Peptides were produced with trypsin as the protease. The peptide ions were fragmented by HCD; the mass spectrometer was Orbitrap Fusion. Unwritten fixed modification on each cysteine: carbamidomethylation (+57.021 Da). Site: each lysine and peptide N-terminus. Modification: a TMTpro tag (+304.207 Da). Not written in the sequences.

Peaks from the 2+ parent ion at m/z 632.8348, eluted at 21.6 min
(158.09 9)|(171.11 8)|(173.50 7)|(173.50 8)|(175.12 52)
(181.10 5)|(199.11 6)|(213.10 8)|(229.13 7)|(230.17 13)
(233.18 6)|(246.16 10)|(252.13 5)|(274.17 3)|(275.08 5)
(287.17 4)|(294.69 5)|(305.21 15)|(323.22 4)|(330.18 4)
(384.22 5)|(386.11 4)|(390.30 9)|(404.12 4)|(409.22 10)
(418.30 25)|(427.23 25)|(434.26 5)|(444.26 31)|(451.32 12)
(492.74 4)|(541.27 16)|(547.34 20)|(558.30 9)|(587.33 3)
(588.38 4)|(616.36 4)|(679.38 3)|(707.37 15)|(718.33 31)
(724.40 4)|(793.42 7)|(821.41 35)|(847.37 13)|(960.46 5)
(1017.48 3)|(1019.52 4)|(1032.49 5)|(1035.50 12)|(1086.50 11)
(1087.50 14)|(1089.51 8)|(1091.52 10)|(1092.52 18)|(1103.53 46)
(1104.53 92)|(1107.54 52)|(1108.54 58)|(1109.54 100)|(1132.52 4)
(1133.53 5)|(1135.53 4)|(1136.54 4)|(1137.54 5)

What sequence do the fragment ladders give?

The precursor's neutral mass is 1263.655 Da, given m/z 632.8348 and charge 2+.

Beginning at water plus a proton (19.018), read the y ions from the C-terminus:
y1 175.12: +156.10 = R
y2 246.16: +71.04 = A
y4 444.26: +198.10 = a gap that could be P + T
y5 558.30: +114.04 = N
y6 718.33: +160.03 = C(+57.02)
y7 847.37: +129.04 = E
Subtract the last y ion from the whole peptide (MH+): 417.29 = L/I with the terminal +304.21

We read the b series from the N-terminus, starting from a proton (1.007):
b1 418.30: +417.29 = L/I with the terminal +304.21
b2 547.34: +129.04 = E
b3 707.37: +160.03 = C(+57.02)
b4 821.41: +114.04 = N
b6 1019.52: +198.11 = a gap that could be P + T
Going from the last b ion to the whole peptide (MH+ minus water): 227.13 = a gap that could be A + R, or L/I + N, or Q + V

Result: LECN[gap 198.11]AR, incomplete where a mass is shown. L = Leu or Ile.

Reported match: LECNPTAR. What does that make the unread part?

198.11: PT, 198.100 by calculation
The whole peptide comes to 1263.657 Da, against 1263.655 measured.

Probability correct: 99%
Interpreted peaks: 175.12 (y1), 821.41 (b4), 444.26 (y4), 718.33 (y6), 418.30 (b1), 427.23 (y4-NH3), 547.34 (b2), 541.27 (y5-NH3), 305.21 (tag ion), 707.37 (b3), 847.37 (y7), 246.16 (y2), 390.30 (a1), 558.30 (y5), 158.09 (y1-NH3), 793.42 (a4), 229.13 (y2-NH3), 1019.52 (b6), 386.11 (internal ECN-H2O), 330.18 (y3-NH3), 404.12 (internal ECN), 679.38 (a3)